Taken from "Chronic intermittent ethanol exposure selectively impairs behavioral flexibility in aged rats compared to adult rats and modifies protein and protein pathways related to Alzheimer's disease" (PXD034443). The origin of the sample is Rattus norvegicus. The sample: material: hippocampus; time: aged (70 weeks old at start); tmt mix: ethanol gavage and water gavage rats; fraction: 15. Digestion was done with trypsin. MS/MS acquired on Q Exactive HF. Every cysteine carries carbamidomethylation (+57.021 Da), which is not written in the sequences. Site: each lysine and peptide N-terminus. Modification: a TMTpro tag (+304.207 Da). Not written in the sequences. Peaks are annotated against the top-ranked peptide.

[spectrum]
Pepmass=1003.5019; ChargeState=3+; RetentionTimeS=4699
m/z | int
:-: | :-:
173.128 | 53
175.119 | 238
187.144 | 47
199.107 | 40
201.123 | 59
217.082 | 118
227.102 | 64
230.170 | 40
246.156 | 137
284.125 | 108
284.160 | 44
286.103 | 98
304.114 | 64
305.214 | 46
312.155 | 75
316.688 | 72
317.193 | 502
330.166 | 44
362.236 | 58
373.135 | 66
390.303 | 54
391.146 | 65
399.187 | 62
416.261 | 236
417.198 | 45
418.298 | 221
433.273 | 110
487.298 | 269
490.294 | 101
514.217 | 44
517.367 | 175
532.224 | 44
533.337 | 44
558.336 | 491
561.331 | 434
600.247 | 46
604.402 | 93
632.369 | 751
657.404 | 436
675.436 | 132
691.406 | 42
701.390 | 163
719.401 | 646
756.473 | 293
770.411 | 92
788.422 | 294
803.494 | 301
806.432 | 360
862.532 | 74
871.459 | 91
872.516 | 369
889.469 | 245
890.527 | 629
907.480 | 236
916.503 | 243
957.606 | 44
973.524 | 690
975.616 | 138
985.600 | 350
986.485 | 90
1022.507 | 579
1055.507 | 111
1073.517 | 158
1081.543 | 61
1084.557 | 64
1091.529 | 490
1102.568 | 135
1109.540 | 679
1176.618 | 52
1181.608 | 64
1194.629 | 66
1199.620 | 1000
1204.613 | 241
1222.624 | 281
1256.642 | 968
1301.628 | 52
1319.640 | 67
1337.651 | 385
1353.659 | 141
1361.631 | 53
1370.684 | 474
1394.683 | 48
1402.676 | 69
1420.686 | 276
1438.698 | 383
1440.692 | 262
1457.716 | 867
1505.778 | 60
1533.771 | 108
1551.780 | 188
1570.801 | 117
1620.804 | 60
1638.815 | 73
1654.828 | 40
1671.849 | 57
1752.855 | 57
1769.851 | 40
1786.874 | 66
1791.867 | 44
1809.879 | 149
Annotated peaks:
| m/z | ion |
|---|---|
| 173.128 | internal SL-CO |
| 175.119 | y1+ |
| 199.107 | internal PE-CO |
| 201.123 | internal SL |
| 217.082 | internal TD |
| 227.102 | internal PE |
| 246.156 | y2+ |
| 284.125 | internal GPE |
| 286.103 | internal STD-H2O |
| 304.114 | internal STD |
| 305.214 | cleaved tag |
| 312.155 | internal LDT-H2O |
| 317.193 | y3+ |
| 330.166 | internal LDT |
| 362.236 | b1+ |
| 391.146 | internal SSTD |
| 416.261 | y4+ |
| 417.198 | internal TDSL |
| 433.273 | b2+ |
| 487.298 | y5+ |
| 490.294 | b3+ |
| 533.337 | a4+ |
| 558.336 | y6+ |
| 561.331 | b4+ |
| 632.369 | b5+ |
| 657.404 | y7+ |
| 691.406 | a6+ |
| 701.390 | b6-H2O+ |
| 719.401 | b6+ |
| 756.473 | y8+ |
| 788.422 | b7-H2O+ |
| 806.432 | b7+ |
| 889.469 | b8-H2O+ |
| 907.480 | b8+ |
| 916.503 | y9+ |
| 973.524 | y10+ |
| 1022.507 | b9+ |
| 1081.543 | a10+ |
| 1084.557 | y11-H2O+ |
| 1091.529 | b10-H2O+ |
| 1102.568 | y11+ |
| 1109.540 | b10+ |
| 1181.608 | y12-H2O+ |
| 1194.629 | a11+ |
| 1199.620 | y12+ |
| 1204.613 | b11-H2O+ |
| 1222.624 | b11+ |
| 1256.642 | y13+ |
| 1319.640 | b12-H2O+ |
| 1337.651 | b12+ |
| 1353.659 | y14-NH3+ |
| 1370.684 | y14+ |
| 1420.686 | b13-H2O+ |
| 1438.698 | b13+ |
| 1440.692 | y15-NH3+ |
| 1457.716 | y15+ |
| 1533.771 | b14-H2O+ |
| 1551.780 | b14+ |
| 1570.801 | y16+ |
| 1620.804 | b15-H2O+ |
| 1638.815 | b15+ |
| 1654.828 | y17-NH3+ |
| 1671.849 | y17+ |
| 1752.855 | b16+ |
| 1769.851 | y18-NH3+ |
| 1786.874 | y18+ |
| 1791.867 | b17-H2O+ |
| 1809.879 | b17+ |
Top hit: GAGAASSTDSLDTLSNGPEGCVVAAVAAR
Probability correct: 0.99
Runners-up: none
Modifications: only the fixed ones
Precursor mass error: -0.1 ppm
Intensity explained: 81%
Bonds covered: 28 of 28
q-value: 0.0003
Protein: Neurofilament heavy chain (Nefh, F1LRZ7)
Organism: Rattus norvegicus
Order not fixed by the main ion series: none